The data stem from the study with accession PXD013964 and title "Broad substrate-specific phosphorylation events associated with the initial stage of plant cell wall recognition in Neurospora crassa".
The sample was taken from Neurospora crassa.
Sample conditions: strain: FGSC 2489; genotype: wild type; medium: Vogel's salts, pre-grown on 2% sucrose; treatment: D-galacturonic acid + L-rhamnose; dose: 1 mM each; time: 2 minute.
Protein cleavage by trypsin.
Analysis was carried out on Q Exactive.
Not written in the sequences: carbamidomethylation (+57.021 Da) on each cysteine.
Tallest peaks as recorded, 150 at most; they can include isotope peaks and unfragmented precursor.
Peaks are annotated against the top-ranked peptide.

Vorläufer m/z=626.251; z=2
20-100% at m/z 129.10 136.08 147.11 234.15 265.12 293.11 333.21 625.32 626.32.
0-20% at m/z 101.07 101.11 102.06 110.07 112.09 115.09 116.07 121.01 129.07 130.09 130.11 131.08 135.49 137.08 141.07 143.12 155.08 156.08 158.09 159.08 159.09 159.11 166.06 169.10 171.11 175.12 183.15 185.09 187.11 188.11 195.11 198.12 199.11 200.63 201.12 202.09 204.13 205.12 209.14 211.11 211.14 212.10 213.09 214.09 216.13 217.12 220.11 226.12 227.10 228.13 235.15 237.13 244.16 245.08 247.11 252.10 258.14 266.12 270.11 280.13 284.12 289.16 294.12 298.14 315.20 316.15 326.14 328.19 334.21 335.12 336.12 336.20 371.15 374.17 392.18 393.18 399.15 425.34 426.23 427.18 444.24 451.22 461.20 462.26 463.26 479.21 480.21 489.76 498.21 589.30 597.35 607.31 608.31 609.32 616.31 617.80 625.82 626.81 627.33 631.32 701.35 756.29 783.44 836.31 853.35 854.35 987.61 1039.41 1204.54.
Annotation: 175.12 [y1+], 498.21 [y3+], 756.29 [y5+], 853.35 [y6+], 427.18 [y6++], 1039.41 [y8+], 213.09 [b2+], 270.11 [b3+], 399.15 [b4+], 158.09 [y1-NH3+], 252.10 [b3-H2O+], 185.09 [a2+], 371.15 [a4+], 102.06 [immonium E], 112.09 [immonium R-NH3], 136.08 [immonium Y], 137.08 [immonium Y isotope], 214.09 [b2+ isotope], 854.35 [y6+ isotope]
Likeliest peptide: DPGEPEEYCR
P(correct): 0.99
Mods: only the fixed ones
Chemical formula: C51H74N14O21S
Calculated monoisotopic mass: 1250.4874 Da
Explained intensity: 13%
Backbone bonds with an ion: 6 of 9
Source protein: Calmodulin (NCU06617, Q7S9P8)
Taxon: Neurospora crassa
Order not fixed by the main ion series: D1-P2, Y8-C9